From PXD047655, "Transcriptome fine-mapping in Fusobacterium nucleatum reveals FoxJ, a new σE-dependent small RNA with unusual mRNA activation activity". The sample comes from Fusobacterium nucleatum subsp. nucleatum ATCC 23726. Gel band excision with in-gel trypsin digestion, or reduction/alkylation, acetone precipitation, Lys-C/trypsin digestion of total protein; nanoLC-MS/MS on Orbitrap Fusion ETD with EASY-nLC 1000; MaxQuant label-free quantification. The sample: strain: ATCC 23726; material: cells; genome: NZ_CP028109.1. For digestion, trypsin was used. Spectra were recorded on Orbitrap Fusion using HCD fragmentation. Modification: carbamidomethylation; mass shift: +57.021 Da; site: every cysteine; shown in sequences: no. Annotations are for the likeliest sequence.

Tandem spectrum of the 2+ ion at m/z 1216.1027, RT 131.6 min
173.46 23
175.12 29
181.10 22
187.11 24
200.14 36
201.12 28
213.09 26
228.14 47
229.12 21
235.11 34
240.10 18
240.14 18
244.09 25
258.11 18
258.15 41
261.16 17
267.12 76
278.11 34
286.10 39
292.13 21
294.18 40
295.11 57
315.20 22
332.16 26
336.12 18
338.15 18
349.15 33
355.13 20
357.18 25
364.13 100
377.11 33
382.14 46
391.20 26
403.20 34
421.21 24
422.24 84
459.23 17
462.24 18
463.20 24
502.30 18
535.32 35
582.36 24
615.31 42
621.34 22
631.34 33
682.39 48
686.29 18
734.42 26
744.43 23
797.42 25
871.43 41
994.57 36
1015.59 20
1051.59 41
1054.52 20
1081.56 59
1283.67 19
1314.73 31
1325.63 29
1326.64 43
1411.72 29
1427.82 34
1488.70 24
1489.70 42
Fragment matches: {"502.30": "y4+", "631.34": "y5+", "744.43": "y6+", "1411.72": "y13+", "377.11": "b3+", "686.29": "b6-NH3+"}
Putative peptide: TDCVNLGFLGGFTGTFIEQNLK (0.60)
Observed mass: 2430.191 Da
Likely also present: MYSVAYNIYGDVEQDFIGAFK (2+), giving y2+ 294.18, b2+ 295.11, b3+ 382.14, y4+ 422.24, y5+ 535.32, y6+ 682.39, y7+ 797.42, y9+ 1054.52, y12+ 1325.63, y13+ 1488.70